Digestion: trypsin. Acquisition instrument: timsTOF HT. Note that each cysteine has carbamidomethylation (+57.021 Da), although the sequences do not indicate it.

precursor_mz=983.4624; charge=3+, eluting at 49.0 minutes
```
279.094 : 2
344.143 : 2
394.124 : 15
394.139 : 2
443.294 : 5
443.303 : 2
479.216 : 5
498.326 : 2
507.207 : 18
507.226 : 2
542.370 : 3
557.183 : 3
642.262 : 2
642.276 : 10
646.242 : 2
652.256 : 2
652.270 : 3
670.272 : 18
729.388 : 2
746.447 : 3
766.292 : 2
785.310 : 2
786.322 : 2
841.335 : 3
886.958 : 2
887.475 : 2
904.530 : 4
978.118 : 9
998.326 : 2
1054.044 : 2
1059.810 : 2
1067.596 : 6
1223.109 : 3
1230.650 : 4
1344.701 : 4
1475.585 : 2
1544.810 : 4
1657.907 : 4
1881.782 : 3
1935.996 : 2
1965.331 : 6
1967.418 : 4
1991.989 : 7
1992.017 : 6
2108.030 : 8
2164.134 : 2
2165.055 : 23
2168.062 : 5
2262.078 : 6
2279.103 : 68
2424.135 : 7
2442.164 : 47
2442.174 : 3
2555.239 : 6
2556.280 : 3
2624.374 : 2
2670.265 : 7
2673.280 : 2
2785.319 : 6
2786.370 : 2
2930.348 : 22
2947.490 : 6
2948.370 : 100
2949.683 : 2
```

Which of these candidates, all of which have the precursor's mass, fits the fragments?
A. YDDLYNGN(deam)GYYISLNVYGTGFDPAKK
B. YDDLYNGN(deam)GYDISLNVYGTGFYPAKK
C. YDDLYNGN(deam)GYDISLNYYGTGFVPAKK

Best fit: C
The number of matched b and y ions is 15 for A, 20 for B and 25 for C.

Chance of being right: 95%
Ions assigned: 279.09 (b2) | 344.14 (int(DDL)) | 394.12 (b3) | 443.29 (y4) | 479.22 (a4) | 507.21 (b4) | 542.37 (y5) | 642.28 (a5) | 652.26 (b5-H2O) | 670.27 (b5) | 729.39 (y13(2+)) | 746.45 (y7) | 766.29 (b6-H2O) | 841.34 (b7) | 886.96 (y16(2+)) | 904.53 (y9) | 1067.60 (y10) | 1230.65 (y11) | 1344.70 (y12) | 1544.81 (y14) | 1657.91 (y15) | 1881.78 (b16) | 1936.00 (y17) | 2108.03 (y19) | 2165.06 (y20) | 2262.08 (y21-NH3) | 2279.10 (y21) | 2424.14 (y22-H2O) | 2442.16 (y22) | 2555.24 (y23) | 2670.27 (y24) | 2785.32 (y25) | 2948.37 (parent)